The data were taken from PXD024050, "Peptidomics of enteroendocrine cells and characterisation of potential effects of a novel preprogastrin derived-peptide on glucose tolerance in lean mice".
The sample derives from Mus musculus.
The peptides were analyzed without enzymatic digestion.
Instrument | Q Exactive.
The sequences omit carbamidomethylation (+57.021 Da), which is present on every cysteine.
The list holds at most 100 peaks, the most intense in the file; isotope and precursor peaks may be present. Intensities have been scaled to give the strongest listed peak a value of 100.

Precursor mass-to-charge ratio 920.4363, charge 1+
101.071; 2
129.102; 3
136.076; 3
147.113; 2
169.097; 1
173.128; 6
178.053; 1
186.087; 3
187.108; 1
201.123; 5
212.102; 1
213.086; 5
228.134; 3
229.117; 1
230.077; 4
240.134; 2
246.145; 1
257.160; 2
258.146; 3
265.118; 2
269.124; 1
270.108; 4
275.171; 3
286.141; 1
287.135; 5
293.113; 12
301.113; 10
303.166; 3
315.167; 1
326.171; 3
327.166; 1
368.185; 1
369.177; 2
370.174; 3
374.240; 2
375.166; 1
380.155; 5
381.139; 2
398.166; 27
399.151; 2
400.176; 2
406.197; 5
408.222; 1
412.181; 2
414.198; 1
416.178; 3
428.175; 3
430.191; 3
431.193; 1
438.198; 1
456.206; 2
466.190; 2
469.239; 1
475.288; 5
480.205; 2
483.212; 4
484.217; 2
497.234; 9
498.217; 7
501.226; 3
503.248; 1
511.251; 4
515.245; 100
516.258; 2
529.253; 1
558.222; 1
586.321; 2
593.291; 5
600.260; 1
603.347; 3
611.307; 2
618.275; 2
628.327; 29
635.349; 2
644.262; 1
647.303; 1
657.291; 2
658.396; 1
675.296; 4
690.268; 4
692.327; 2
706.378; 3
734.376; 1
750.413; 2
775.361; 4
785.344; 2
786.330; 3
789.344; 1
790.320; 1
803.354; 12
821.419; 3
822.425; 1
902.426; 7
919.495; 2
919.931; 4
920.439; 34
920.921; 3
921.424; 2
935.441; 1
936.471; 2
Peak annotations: 246.145 = y_2; 303.166 = y_3; 515.245 = y_5; 628.327 = y_6; 293.113 = b_2; 406.197 = b_3; 503.248 = b_4; 618.275 = b_5; 675.296 = b_6; 803.354 = b_7; 228.134 = y_2-18; 497.234 = y_5-18; 498.217 = y_5-17; 611.307 = y_6-17; 600.260 = b_5-18; 657.291 = b_6-18; 785.344 = b_7-18; 786.330 = b_7-17; 265.118 = a_2; 647.303 = a_6; 775.361 = a_7; 902.426 = parent-18; 920.439 = parent; 186.087 = int GQ; 213.086 = int PD; 270.108 = int PDG; 301.113 = int DGQ; 326.171 = int LPD; 398.166 = int PDGQ; 101.071 = imm(Q); 136.076 = imm(Y)
Best hit: YELPDGQV (very likely, 90%)
Mods: none | Molecular formula: C41H61N9O15 | Calculated mass: 919.4287 Da | Precursor error: +0.3 ppm | Matched intensity: 65% | Bonds covered: 6 of 7 | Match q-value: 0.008 | Residues the ladder does not order: Y1-E2